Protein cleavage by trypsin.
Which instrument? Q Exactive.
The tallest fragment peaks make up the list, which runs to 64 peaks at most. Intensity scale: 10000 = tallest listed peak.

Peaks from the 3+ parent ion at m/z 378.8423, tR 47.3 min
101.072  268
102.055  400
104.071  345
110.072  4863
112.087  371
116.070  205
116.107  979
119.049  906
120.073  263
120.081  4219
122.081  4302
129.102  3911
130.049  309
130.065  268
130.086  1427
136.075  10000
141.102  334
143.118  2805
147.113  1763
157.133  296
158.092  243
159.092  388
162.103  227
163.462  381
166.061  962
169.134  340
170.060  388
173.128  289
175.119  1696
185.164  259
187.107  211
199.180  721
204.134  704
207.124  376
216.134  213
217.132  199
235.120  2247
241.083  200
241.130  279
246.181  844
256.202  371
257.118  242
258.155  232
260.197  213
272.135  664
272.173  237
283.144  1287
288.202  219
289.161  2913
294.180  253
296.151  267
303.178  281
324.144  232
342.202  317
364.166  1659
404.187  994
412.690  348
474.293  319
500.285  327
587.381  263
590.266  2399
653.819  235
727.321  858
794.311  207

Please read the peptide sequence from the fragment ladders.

Charge 3+ and m/z 378.8423 put the neutral mass of the precursor at 1133.505 Da.

y series, reading in from the C-terminus, initial value water plus a proton (19.018):
y1 175.119: +156.101 = R
y2 289.161: +114.042 = N
y3 404.187: +115.026 = D
y4 590.266: +186.079 = W
y5 727.321: +137.055 = H
Subtracting the last y ion from MH+: 407.19 = a gap of unknown composition

These steps get as far as [407.19 Da]HWDNR, leaving the gaps open.

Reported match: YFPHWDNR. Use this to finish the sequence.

YFP accounts for the 407.19 gap (calc. 407.185).
Calculated mass 1133.504 Da; observed 1133.505 Da.

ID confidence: 99%
Peak identities: 110.07 is imm. H, 112.09 is imm. R-NH3, 120.08 is imm. F, 136.08 is imm. Y, 158.09 is y1-NH3, 159.09 is imm. W, 175.12 is y1, 207.12 is internal-PH-CO, 235.12 is internal-PH, 272.14 is y2-NH3, 283.14 is a2, 289.16 is y2, 296.15 is internal-HW-CO, 324.14 is internal-HW, 364.17 is y5++, 404.19 is y3, 412.69 is y6++, 590.27 is y4, 727.32 is y5